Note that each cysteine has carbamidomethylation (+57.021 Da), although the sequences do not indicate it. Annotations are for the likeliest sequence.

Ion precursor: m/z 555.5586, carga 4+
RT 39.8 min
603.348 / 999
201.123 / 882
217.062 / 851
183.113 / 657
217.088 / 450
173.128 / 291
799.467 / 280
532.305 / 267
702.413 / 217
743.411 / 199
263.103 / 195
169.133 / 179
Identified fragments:
201.12: a2
532.31: y5
603.35: y6
702.41: y7
799.47: y8
Assignment: EVVTATRVDKYGTPVAGSQIK (low)

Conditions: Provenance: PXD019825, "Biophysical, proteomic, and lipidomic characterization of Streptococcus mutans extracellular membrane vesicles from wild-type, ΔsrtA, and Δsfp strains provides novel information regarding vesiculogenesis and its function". Sample from Streptococcus mutans serotype C. Sample details: material: cytoplasmic membrane; medium: Terleckyj defined medium; genotype: sfp deletion. Proteins were subjected to digestion with trypsin. Instrument | Q Exactive HF.